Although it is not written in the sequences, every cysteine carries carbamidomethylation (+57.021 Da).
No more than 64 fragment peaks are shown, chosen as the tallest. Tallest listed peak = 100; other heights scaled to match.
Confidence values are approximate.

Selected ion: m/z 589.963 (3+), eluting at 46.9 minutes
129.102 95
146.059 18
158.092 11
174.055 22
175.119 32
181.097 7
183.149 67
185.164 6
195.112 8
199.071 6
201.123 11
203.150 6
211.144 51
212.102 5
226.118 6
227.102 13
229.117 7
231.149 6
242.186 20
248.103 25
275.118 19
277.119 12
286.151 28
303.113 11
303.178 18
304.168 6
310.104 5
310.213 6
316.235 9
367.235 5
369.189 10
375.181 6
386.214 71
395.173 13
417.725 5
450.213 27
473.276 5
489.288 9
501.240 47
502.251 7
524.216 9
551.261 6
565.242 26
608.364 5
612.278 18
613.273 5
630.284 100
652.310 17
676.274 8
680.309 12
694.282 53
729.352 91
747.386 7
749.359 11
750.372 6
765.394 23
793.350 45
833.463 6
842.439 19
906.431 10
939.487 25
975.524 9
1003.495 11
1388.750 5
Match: IKGW(+3.99)FEPLVEDM(+15.99)QR
Posterior probability: 0.75
Next best: LKGW(+3.99)FEPLVEDM(+15.99)QR [0.15]
Leucine and isoleucine cannot be told apart here.
Precursor neutral mass: 1766.867 Da
Fragment ions under the best match:
630.284: y5-CH4SO
729.352: y6-CH4SO
386.214: y3-CH4SO
694.282: y5
501.240: y4-CH4SO
793.350: y6
175.119: y1
286.151: y2-NH3
450.213: y3
565.242: y4
939.487: y8-CH4SO
765.394: b6
242.186: b2
842.439: y7-CH4SO
303.178: y2
395.173: int. GW(+3.99)F
158.092: y1-NH3
1003.495: y8
906.431: y7
975.524: b8
489.288: b4
524.216: int. GW(+3.99)FE
676.274: y5-H2O
502.251: y8(2+)
747.386: b6-H2O
310.213: int. PLV

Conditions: The material is from Rattus rattus. Experimental condition: material: limb bone; extract: acid-insoluble guanidine hydrochloride extract. Peptides were generated by digestion with trypsin. Mass spectrometer: Q Exactive HF.